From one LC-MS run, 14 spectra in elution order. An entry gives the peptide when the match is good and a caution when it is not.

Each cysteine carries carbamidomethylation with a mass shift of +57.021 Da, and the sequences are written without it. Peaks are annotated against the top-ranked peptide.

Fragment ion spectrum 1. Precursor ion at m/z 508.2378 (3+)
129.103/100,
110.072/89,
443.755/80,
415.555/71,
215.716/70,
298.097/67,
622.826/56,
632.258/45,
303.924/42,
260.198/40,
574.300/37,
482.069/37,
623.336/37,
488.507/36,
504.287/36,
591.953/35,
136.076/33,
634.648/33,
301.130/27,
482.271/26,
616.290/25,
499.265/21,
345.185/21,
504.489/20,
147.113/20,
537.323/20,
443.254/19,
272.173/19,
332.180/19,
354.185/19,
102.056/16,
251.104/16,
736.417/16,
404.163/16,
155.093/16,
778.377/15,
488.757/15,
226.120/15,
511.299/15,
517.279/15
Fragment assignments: 147.113 = y1 +K, 260.198 = y2 +I, 332.180 = y5 2+ +CKD, 778.377 = y6 +N[Deamidated], 616.290 = b5, 632.258 = b10 2+, 129.103 = y1-H2O, 102.056 = immonium E
Proposed sequence: CREVAEN[Deamidated]CKDIK, moderate, 75% / none of these, very weak, 25%

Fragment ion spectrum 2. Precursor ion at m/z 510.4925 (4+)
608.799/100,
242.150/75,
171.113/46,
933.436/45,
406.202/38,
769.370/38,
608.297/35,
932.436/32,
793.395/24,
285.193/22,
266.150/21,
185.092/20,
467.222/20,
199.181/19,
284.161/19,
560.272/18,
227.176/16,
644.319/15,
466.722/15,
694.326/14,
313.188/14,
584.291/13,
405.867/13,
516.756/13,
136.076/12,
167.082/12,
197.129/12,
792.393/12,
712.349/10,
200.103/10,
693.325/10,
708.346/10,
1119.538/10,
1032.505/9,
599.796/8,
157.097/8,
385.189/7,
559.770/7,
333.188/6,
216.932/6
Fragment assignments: 933.436 = y8, 467.222 = y8 2+, 1032.505 = y9 +V, 516.756 = y9 2+, 1119.538 = y10 +S, 560.272 = y10 2+, 171.113 = b2 +IG, 932.436 = b18 2+
Proposed sequence: IGDTASFEVSVEARSCPGR[Deamidated], very weak, 20% / IGDTASFEVSVEAR[Deamidated]SCPGR, very weak, 15% / none of these, moderate, 65%
Same sequence; the site is what is uncertain.

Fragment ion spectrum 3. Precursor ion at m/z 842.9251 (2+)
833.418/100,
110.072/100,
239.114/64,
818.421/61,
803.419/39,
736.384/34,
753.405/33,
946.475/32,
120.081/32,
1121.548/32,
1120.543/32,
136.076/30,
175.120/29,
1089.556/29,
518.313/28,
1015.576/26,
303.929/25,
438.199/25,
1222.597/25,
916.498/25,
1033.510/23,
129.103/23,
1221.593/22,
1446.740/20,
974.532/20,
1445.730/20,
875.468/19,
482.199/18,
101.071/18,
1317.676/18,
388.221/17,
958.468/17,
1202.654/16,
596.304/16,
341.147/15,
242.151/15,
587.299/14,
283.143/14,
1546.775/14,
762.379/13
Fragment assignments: 175.120 = y1 +R, 518.313 = y4 +VML, 762.379 = y6 +ED, 875.468 = y7 +I, 974.532 = y8 +V, 1089.556 = y9 +D, 1202.654 = y10 +I, 1317.676 = y11 +D, 1445.730 = y12 +Q, 1546.775 = y13 +T, 239.114 = b2 +HT, 482.199 = b4 +QD, 1033.510 = b9-H2O, 833.418 = prec-H2O 2+, 101.071 = immonium Q, 110.072 = immonium H, 1446.740 = y12 iso1
Proposed sequence: HTQDIDVIEDVMLR with an M+1 precursor, very strong, 99%
Modifications: none; Molecular formula: C71H118N20O25S; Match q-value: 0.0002; Taxon: Mus musculus

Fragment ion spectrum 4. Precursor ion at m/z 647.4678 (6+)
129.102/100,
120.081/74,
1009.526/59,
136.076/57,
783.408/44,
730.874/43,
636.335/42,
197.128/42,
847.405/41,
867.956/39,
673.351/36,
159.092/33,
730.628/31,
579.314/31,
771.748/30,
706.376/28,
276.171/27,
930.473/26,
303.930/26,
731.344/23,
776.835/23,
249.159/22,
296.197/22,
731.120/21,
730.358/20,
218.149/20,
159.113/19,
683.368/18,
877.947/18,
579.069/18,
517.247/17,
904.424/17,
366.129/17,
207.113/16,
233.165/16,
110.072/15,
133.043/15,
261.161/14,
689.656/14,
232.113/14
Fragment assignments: 218.149 = y2 +AK, 904.424 = y16 2+, 689.656 = y18 3+ +CV, 776.835 = b14 2+, 129.102 = y1-H2O, 110.072 = immonium H, 120.081 = immonium F, 133.043 = immonium C(cam), 136.076 = immonium Y
Proposed sequence: IHEVSTSSHIDADCFICVFLSHGEGNHVYAYDAK with an M+1 precursor, weak, 45% / none of these, weak, 55%

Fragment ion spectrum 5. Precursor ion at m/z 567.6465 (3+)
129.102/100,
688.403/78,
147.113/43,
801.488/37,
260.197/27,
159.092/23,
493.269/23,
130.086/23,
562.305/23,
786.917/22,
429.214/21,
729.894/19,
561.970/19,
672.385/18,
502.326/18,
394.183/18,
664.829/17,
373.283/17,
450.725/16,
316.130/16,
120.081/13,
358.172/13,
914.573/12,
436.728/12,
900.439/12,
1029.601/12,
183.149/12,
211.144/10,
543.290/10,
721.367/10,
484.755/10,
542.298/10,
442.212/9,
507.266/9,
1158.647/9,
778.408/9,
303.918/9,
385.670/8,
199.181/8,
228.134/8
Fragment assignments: 147.113 = y1 +K, 260.197 = y2 +L, 373.283 = y3 +I, 502.326 = y4 +E, 688.403 = y5 +W, 801.488 = y6 +I, 914.573 = y7 +L, 1029.601 = y8 +D, 1158.647 = y9 +E, 672.385 = y11 2+ +GK, 729.894 = y12 2+ +N[Deamidated], 786.917 = y13 2+ +N, 358.172 = b3 +KNN[Deamidated], 543.290 = b5 +GK, 394.183 = b7 2+ +ED, 900.439 = b8 +L, 450.725 = b8 2+, 507.266 = b9 2+ +I, 664.829 = b11 2+ +WE, 721.367 = b12 2+ +I, 129.102 = y1-H2O, 130.086 = y1-NH3, 778.408 = y13-NH3 2+, 385.670 = b7-NH3 2+, 442.212 = b8-NH3 2+, 561.970 = prec-NH3 3+, 316.130 = internal WE, 429.214 = internal IWE, 542.298 = internal LIWE, 159.092 = immonium W, 562.305 = prec-NH3 3+ iso1
Proposed sequence: KNN[Deamidated]GKEDLIWEILK, very strong, 98%
Modifications: deamidation on N3; Molecular formula: C77H125N19O24; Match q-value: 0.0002; Taxon: Mus musculus

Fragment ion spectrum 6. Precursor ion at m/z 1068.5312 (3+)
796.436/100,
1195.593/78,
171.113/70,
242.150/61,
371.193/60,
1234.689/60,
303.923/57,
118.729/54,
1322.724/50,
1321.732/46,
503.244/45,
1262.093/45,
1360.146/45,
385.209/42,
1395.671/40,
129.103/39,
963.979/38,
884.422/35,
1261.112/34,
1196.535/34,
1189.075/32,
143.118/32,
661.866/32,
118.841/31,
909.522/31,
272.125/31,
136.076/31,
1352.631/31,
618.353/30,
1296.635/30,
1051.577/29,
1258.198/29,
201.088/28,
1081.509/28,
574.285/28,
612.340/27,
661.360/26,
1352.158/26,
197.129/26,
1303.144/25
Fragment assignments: 796.436 = y7, 909.522 = y8 +L, 1234.689 = y11 +PVE, 1321.732 = y12 +S, 661.360 = y12 2+, 963.979 = y17 2+, 1261.112 = y22 2+, 1296.635 = y23 2+ +A, 171.113 = b2 +VA, 242.150 = b3 +A, 371.193 = b4 +E, 612.340 = b6 +LQ, 129.103 = y1-H2O, 1352.158 = y24-NH3 2+, 143.118 = a2, 197.129 = internal PV, 201.088 = internal AE, 272.125 = internal AAE, 385.209 = internal AAEL, 136.076 = immonium Y, 661.866 = y12 2+ iso1, 1322.724 = y12 iso1
Proposed sequence: VAAELQAGTCYINN[Deamidated]YNVSPVELPFGGYKK, very weak, 30% / VAAELQAGTCYIN[Deamidated]NYNVSPVELPFGGYKK, very weak, 30% / VAAELQAGTCYINNYN[Deamidated]VSPVELPFGGYKK, very weak, 25%
Same sequence; the site is what is uncertain.
Taxon: Mus musculus

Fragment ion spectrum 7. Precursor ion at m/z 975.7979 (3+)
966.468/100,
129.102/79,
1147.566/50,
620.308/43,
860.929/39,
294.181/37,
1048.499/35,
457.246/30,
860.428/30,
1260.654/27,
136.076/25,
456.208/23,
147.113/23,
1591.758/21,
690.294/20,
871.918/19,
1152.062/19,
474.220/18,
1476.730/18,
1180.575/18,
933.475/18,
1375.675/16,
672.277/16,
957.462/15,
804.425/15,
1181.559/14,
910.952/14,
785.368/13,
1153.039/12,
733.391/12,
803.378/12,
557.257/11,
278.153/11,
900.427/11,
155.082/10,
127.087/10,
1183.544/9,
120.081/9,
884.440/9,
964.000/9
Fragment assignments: 147.113 = y1 +K, 278.153 = y2 +M, 871.918 = y15 2+, 900.427 = y16 2+ +G, 1152.062 = y21 2+, 1180.575 = y22 2+ +G, 155.082 = b2 +GP, 1183.544 = b13, 129.102 = y1-H2O, 127.087 = a2
Proposed sequence: GPEGPQGPP[Oxidation]GHVGPP[Oxidation]GPDECEILDIIMK, very weak, 30% / none of these, moderate, 70%

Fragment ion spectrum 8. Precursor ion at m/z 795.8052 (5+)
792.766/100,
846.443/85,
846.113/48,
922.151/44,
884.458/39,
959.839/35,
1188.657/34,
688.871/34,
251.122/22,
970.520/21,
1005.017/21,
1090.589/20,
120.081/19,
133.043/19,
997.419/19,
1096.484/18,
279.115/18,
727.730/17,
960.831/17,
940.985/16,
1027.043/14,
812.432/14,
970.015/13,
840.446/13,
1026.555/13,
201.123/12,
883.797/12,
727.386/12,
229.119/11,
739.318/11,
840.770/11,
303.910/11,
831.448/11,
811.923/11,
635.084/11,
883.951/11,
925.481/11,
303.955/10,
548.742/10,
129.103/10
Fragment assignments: 811.923 = y13 2+, 970.015 = y16 2+ +TSK, 1026.555 = y17 2+ +L, 1090.589 = y19 2+ +GA, 727.386 = y19 3+, 1188.657 = y21 2+ +PV, 792.766 = y21 3+, 846.113 = y22 3+ +C, 883.797 = y23 3+ +I, 922.151 = y24 3+ +D, 959.839 = y25 3+ +I, 279.115 = b2 +MF, 739.318 = b6, 997.419 = b9 +SGN, 1096.484 = b10 +V, 129.103 = y1-H2O, 251.122 = a2, 201.123 = internal LS, 229.119 = internal ID, 120.081 = immonium F, 133.043 = immonium C(cam), 846.443 = y22 3+ iso1, 970.520 = y16 2+ iso1
Proposed sequence: MFMSELSGNVIDICPVGALTSKPYAFTARPWETRK with an M+2 precursor, strong, 90%
Modifications: only the fixed ones; Molecular formula: C178H278N46O51S3; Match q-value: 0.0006; Taxon: Mus musculus

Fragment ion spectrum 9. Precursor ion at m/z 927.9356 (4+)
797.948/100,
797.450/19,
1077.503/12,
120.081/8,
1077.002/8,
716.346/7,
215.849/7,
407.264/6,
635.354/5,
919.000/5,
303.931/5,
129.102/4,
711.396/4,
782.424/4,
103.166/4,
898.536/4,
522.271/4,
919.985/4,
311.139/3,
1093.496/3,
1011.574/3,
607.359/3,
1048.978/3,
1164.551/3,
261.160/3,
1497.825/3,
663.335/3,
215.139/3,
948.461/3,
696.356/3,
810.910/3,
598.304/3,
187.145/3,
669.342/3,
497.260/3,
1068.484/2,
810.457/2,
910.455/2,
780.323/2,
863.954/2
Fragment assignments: 497.260 = y4, 598.304 = y5 +T, 711.396 = y6 +L, 810.457 = y7 +V, 810.910 = y14 2+, 1077.002 = y19 2+, 663.335 = b5, 1068.484 = y19-NH3 2+, 215.139 = a2, 120.081 = immonium F, 1077.503 = y19 2+ iso1
Proposed sequence: EIKYEPFSFADDIGSNNCGYYDLQAVLTHQGR with an M+1 precursor, weak, 50% / none of these, weak, 50%

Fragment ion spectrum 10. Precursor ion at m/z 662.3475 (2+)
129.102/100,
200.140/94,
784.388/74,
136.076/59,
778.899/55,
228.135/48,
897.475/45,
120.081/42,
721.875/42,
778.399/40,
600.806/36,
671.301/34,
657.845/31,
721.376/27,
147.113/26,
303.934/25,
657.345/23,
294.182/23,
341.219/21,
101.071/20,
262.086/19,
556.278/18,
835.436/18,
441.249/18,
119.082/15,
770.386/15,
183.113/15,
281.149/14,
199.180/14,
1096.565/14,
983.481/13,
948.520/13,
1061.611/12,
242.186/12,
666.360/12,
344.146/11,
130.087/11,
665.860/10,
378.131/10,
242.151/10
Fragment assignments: 281.149 = y2 +YV, 983.481 = y7, 1096.565 = y8 +I, 228.135 = b2 +NL, 341.219 = b3 +I, 671.301 = b5-NH3, 784.388 = b6-NH3, 200.140 = a2, 136.076 = immonium Y
Proposed sequence: NLIEW[Dioxidation]LNKYV, very weak, 30% / none of these, moderate, 70%

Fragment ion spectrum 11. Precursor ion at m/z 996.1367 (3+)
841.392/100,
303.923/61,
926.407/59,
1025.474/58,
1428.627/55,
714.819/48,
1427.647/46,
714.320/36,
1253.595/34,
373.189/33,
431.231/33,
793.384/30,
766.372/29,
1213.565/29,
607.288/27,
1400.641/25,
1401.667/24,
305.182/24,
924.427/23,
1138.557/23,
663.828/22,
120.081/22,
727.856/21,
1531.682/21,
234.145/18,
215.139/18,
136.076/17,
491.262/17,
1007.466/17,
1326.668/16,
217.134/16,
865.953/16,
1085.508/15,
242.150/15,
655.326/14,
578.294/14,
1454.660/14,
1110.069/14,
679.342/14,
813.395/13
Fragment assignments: 234.145 = y2 +SK, 305.182 = y3 +A, 491.262 = y4 +W, 578.294 = y5 +S, 679.342 = y6 +T, 766.372 = y7 +S, 926.407 = y8 +C, 1025.474 = y9 +V, 1138.557 = y10 +I, 1253.595 = y11 +D, 1400.641 = y12 +F, 1531.682 = y13 +M, 841.392 = b9, 1085.508 = b11 +PF, 1213.565 = b12 +Q, 607.288 = b12 2+, 1326.668 = b13 +L, 663.828 = b13 2+, 727.856 = b14 2+ +Q, 793.384 = b15 2+ +M, 924.427 = b17 2+ +FD, 1007.466 = y9-H2O, 655.326 = b13-NH3 2+, 813.395 = a9, 242.150 = internal QL, 373.189 = internal PFQ, 120.081 = immonium F
Proposed sequence: SRGPNGNSAPFQLQMFDIVCSTSWASK with an M+1 precursor, very strong, 99%
Modifications: only the fixed ones; Molecular formula: C129H197N37O41S2; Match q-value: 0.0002; Taxon: Mus musculus

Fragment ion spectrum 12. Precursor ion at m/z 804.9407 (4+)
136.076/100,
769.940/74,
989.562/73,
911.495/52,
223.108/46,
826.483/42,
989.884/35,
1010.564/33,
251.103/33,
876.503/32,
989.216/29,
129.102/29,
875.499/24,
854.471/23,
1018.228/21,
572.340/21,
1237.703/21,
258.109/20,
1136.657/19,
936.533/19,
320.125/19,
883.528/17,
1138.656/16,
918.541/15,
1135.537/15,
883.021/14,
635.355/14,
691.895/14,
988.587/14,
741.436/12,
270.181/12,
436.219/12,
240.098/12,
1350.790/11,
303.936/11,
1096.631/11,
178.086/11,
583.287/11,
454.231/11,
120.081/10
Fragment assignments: 572.340 = y5, 854.471 = y8 +PAN, 911.495 = y9 +G, 1010.564 = y10 +V, 1138.656 = y11 +K, 635.355 = y12 2+ +M, 691.895 = y13 2+ +L, 741.436 = y14 2+ +V, 769.940 = y15 2+ +G, 826.483 = y16 2+ +L, 883.021 = y17 2+ +I, 918.541 = y18 2+ +A, 1096.631 = y22 2+, 936.533 = y28 3+, 989.216 = y30 3+ +SA, 1018.228 = y31 3+ +S, 251.103 = b2 +YS, 129.102 = y1-H2O, 320.125 = b3-H2O, 223.108 = a2, 270.181 = internal LGV, 136.076 = immonium Y, 883.528 = y17 2+ iso1
Proposed sequence: YSSASEAISKADGLAILGVLMKVGPANPSLQK with an M+1 precursor, very strong, 99%
Modifications: none; Molecular formula: C142H239N37O45S; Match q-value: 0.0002; Taxon: Mus musculus

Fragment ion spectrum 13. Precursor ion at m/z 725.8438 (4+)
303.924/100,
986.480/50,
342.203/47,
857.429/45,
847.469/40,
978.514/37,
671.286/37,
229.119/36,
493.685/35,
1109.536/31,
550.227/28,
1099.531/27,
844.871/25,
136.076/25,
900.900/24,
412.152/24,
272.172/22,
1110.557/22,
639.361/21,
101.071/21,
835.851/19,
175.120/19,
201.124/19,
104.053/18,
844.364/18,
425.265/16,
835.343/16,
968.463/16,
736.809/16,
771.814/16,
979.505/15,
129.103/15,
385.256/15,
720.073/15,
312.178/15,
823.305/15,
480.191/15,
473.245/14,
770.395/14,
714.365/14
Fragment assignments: 175.120 = y1 +R, 312.178 = y2 +H, 425.265 = y3 +L, 639.361 = y5 +DV, 770.395 = y6 +M, 857.429 = y7 +S, 986.480 = y8 +E, 714.365 = y12 2+, 823.305 = b7, 412.152 = b7 2+, 493.685 = b8 2+ +Y, 550.227 = b9 2+ +L, 671.286 = b11 2+ +LE, 736.809 = b12 2+ +M, 844.364 = b14 2+ +SQ, 900.900 = b15 2+ +L, 968.463 = y8-H2O, 835.343 = b14-H2O 2+, 835.851 = b14-NH3 2+, 101.071 = immonium Q, 104.053 = immonium M, 136.076 = immonium Y, 844.871 = b14 2+ iso1
Proposed sequence: DMAHCHAYLLEMSQLLESMDVLHR with an M+1 precursor, very strong, 99%
Modifications: only the fixed ones; Molecular formula: C123H195N35O38S4; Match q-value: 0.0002; Taxon: Mus musculus

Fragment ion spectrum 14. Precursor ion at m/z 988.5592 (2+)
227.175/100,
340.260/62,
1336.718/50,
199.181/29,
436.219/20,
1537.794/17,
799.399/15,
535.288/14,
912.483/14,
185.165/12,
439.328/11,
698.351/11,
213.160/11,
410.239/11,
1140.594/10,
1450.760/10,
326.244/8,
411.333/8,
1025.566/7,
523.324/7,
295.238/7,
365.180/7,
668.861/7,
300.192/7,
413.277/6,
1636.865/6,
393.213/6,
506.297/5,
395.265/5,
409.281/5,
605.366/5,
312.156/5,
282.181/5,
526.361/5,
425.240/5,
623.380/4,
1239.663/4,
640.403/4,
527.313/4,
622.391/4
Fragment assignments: 365.180 = y2 +W[Dioxidation]K, 436.219 = y3 +A, 535.288 = y4 +V, 698.351 = y5 +Y, 799.399 = y6 +T, 912.483 = y7 +L, 1025.566 = y8 +I, 1140.594 = y9 +D, 1239.663 = y10 +V, 1336.718 = y11 +P, 668.861 = y11 2+, 1450.760 = y12 +N, 1537.794 = y13 +S, 1636.865 = y14 +V, 227.175 = b2 +LL, 340.260 = b3 +I, 439.328 = b4 +V, 526.361 = b5 +S, 640.403 = b6 +N, 622.391 = b6-H2O, 623.380 = b6-NH3, 199.181 = a2, 411.333 = a4, 185.165 = internal IV-CO, 213.160 = internal IV, 282.181 = internal IVS-H2O, 300.192 = internal IVS, 312.156 = internal PVD, 326.244 = internal LIV, 413.277 = internal LIVS, 425.240 = internal PVDI
Proposed sequence: LLIVSNPVDILTYVAW[Dioxidation]K, strong, 90%
Modifications: dioxidation on W16; Molecular formula: C94H150N20O26; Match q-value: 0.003; Taxon: Mus musculus

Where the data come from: Derived from Mus musculus. The protease here was trypsin. Spectra from Q Exactive HF-X, fragmentation method HCD.